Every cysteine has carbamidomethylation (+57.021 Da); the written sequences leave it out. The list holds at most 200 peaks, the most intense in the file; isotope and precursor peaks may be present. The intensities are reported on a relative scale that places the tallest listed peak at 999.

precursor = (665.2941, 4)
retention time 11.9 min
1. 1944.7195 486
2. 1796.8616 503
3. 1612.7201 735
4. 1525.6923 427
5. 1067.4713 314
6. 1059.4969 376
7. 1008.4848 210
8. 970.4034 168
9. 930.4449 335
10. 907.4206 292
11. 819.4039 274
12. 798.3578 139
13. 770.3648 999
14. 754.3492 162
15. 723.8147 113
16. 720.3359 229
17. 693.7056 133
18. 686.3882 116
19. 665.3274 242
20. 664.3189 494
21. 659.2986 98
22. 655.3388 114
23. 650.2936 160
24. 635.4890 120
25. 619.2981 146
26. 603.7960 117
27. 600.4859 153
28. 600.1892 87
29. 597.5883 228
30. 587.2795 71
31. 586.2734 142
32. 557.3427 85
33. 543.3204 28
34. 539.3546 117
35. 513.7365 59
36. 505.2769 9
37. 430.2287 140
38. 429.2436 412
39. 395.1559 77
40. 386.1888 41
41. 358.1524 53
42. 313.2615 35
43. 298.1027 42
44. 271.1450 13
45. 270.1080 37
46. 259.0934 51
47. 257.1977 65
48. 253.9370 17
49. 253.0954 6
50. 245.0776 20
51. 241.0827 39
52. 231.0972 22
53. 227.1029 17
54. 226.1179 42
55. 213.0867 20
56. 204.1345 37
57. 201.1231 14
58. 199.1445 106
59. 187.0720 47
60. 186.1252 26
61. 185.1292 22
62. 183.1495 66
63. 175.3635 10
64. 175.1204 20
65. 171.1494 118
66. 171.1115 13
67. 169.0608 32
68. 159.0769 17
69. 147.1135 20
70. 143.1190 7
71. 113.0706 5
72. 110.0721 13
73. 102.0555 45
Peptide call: EGEPIGKDAGEEEEEEEDEKPQGK (0.90)
Modified residues: none
Bond coverage: 10 of 23
Source protein: SET domain-containing protein (CHLRE_09g393728v5, A0A2K3DEE8)
Protein positions: 598-621
Fragment ions:
| m/z | ion |
|---|---|
| 429.2436 | y4 |
| 1059.4969 | y9 |
| 930.4449 | y8 |
| 650.2936 | y11-H2O 2+ |
| 686.3882 | y6 |
| 723.8147 | y12 2+ |
| 659.2986 | y11 2+ |
| 557.3427 | y5 |
| 395.1559 | b4-H2O |
| 187.0720 | b2 |
| 102.0555 | a1 |
| 298.1027 | b3-H2O |
| 204.1345 | y2 |
| 169.0608 | b2-H2O |
| 186.1252 | y2-H2O |
| 147.1135 | y1 |
| 159.0769 | a2 |
Further peaks fit a co-eluting peptide: VVAISSNSTQTHPQDGPEK [z=3] - b2 199.1445, y4 430.2287, y7 770.3648, y14 1525.6923, y15 1612.7201

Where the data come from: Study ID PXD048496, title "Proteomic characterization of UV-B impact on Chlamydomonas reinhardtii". Material from Chlamydomonas reinhardtii was analysed. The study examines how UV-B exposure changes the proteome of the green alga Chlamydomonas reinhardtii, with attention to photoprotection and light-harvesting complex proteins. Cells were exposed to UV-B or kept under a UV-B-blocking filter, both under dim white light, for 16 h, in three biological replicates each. The sample: material: cells, membrane-enriched pellet; treatment: UV-B; time: 16 h; medium: High Salt Medium. The protease here was trypsin. Which instrument? Q Exactive HF.